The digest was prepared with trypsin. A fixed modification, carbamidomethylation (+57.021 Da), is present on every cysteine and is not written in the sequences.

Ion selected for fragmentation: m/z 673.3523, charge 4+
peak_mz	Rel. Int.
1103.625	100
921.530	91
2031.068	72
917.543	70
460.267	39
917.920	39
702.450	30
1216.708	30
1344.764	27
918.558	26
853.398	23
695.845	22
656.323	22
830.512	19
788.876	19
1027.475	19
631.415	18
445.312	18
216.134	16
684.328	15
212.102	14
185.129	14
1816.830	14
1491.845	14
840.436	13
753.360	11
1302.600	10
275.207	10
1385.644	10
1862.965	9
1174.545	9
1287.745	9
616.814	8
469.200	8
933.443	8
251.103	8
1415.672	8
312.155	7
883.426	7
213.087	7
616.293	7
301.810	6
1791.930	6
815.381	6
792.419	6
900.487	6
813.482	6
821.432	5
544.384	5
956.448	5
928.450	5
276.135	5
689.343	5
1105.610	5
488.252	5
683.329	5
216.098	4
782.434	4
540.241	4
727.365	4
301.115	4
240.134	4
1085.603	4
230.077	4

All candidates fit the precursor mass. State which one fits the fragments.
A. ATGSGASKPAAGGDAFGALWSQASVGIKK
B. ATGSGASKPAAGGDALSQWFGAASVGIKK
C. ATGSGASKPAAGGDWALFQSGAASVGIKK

A. A count of matched b and y ions gives 15 for A, 10 for B and 11 for C.

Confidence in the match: almost certain, 99%
Fragment assignments:
1103.625: y(10)
2031.068: y(21)
917.543: y(9)
702.450: y(7)
1216.708: y(11)
1344.764: y(13)
830.512: y(8)
631.415: y(6)
445.312: y(4)
216.134: int SK
212.102: b(3)-18
185.129: int AL
1491.845: y(14)
275.207: y(2)
1385.644: b(17)-18
1862.965: y(19)
1287.745: y(12)
1791.930: y(18)
813.482: y(8)-17
544.384: y(5)
276.135: int AFG
216.098: int SQ
301.115: int AGGD
240.134: int PAA
1085.603: y(10)-18
230.077: int GGD